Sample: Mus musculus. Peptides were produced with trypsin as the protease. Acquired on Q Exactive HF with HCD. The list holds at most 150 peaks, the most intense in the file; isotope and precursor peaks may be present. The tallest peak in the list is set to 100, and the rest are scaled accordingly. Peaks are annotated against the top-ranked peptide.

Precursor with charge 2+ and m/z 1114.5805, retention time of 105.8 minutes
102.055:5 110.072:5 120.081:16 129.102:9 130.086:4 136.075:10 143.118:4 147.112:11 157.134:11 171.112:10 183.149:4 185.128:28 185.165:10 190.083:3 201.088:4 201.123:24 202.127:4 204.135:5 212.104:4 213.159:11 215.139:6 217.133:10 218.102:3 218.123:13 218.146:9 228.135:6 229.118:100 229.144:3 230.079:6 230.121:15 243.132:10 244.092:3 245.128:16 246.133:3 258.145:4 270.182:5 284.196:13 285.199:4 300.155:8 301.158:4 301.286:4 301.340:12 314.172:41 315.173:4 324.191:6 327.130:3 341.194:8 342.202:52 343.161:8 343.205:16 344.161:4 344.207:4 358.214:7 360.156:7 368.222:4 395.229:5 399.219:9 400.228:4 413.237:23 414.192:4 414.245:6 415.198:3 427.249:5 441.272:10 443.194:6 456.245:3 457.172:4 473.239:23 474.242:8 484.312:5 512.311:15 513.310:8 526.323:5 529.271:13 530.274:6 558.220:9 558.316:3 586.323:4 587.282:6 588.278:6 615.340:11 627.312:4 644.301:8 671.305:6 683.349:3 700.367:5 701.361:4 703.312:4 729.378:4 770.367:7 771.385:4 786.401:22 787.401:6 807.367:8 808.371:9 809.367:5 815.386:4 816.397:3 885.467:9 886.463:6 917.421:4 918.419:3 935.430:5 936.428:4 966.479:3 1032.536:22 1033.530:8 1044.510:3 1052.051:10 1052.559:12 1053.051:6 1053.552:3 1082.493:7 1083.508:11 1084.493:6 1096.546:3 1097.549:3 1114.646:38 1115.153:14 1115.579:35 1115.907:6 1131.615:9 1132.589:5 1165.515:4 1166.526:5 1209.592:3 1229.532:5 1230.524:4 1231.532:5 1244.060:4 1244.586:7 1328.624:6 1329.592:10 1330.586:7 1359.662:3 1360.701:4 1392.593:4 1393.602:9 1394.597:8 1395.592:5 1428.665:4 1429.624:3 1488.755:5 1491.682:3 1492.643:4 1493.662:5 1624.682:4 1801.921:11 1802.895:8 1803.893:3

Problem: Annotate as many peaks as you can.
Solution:
| m/z | ion |
|---|---|
| 102.055 | Imm-E |
| 120.081 | Imm-F |
| 129.102 | y1-H2O+ |
| 130.086 | y1-NH3+ |
| 147.112 | y1+ |
| 157.134 | a2+ |
| 185.128 | b2+ |
| 258.145 | y2-H2O+ |
| 314.172 | b3+ |
| 315.173 | b3+ isotope |
| 427.249 | b4+ |
| 443.194 | internal ELPC |
| 558.220 | internal PCLED |
| 615.340 | y5+ |
| 627.312 | b6+ |
| 671.305 | internal PCLEDL |
| 729.378 | y6+ |
| 786.401 | y7+ |
| 787.401 | y7+ isotope |
| 885.467 | y8+ |
| 886.463 | y8+ isotope |
| 966.479 | b9-H2O+ |
| 1032.536 | y9+ |
| 1097.549 | b10+ |
| 1131.615 | y10+ |
| 1488.755 | y13+ |
| 1801.921 | y16+ |

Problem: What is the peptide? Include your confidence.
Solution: LAELPCLEDLVFVGNPLEEK
Estimated confidence: 99%
Runners-up: none in contention

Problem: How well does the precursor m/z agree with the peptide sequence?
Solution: The m/z calculates to 1114.5796, so the error is +0.8 ppm.

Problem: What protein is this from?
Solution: Dynein axonemal light chain 1 (Dnal1, Q05A62), residues 136 to 155.

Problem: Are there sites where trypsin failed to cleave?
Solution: Missed sites: 0.